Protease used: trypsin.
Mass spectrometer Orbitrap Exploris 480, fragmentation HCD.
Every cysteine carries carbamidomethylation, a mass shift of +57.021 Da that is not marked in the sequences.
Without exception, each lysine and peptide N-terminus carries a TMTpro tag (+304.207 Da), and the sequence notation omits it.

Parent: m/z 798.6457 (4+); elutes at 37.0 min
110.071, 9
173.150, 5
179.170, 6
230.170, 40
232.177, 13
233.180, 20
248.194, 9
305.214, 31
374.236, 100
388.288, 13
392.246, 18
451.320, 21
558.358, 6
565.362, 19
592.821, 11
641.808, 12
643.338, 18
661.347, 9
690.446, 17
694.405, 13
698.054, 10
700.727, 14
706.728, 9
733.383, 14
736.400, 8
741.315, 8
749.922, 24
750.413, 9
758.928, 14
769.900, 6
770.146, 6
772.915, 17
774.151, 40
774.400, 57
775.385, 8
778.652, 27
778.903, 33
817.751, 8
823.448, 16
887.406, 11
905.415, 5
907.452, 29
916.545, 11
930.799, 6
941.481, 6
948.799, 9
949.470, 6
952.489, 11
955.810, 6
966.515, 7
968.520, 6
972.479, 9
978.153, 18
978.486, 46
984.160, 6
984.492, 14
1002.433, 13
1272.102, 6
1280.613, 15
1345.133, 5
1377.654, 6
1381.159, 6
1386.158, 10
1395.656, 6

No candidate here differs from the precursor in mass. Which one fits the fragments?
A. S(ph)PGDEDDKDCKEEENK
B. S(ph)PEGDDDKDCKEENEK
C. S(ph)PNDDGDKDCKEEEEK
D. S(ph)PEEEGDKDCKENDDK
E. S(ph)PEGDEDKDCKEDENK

A
For the b and y ions, the match counts are 11 for A, 8 for B, 2 for C, 2 for D and 4 for E.

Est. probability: 0.99
What each peak is: 451.32 (y1); 565.36 (y2); 694.41 (y3); 823.45 (y4); 952.49 (y5); 772.92 (y7++); 698.05 (y9+++); 736.40 (y10+++); 817.75 (y12+++); 907.45 (y15+++); 741.32 (b4); 643.34 (b4-H3PO4); 887.41 (b6-H3PO4); 1002.43 (b7-H3PO4); 775.39 (b9-H3PO4++); 774.15 (parent-H3PO4++++); 305.21 (tag ion); 774.40 (parent-H3PO4++++ isotope)